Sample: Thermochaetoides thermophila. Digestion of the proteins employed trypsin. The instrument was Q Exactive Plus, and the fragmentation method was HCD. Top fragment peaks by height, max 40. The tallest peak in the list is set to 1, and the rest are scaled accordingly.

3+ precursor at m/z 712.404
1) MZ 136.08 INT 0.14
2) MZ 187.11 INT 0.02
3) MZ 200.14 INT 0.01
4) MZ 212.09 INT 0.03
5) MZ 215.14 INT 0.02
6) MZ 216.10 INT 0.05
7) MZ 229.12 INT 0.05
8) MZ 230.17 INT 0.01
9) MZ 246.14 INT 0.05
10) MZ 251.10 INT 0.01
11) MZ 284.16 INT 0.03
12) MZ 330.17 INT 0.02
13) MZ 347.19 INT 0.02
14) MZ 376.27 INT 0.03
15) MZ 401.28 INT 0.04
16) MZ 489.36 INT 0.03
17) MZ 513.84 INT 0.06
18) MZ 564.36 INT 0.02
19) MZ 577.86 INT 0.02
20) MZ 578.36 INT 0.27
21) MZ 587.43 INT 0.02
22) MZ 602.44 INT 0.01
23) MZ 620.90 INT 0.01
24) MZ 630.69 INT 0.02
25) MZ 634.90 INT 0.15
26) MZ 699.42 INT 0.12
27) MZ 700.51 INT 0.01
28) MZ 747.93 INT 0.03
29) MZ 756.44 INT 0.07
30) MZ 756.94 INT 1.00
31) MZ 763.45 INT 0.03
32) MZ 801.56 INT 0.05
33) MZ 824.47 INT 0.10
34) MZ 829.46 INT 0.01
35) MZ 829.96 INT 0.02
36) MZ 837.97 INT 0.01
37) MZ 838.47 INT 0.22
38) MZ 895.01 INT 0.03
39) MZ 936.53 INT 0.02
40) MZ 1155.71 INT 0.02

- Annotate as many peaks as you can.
  136.08 -> imm(Y) | 215.14 -> internal-LT | 216.10 -> internal-TN | 229.12 -> y2-NH3 | 230.17 -> cleaved tag | 246.14 -> y2 | 330.17 -> y3-NH3 | 347.19 -> y3 | 401.28 -> b3²⁺ | 513.84 -> b5²⁺ | 578.36 -> b6²⁺ | 587.43 -> b1 | 634.90 -> b7²⁺ | 699.42 -> b8²⁺ | 700.51 -> b2 | 747.93 -> b9-H2O²⁺ | 756.94 -> b9²⁺ | 801.56 -> b3 | 829.46 -> b10-H2O²⁺ | 829.96 -> b10-H2O²⁺ M+1 | 838.47 -> b10²⁺ | 895.01 -> b11²⁺ | 936.53 -> b12-H2O²⁺ | 1155.71 -> b6

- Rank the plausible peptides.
  (tmt)-K(tmt)LTPQEIEDYLTNL, 99%

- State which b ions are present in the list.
  b1, b2, b3, b5, b6, b7, b8, b9, b10 and b11.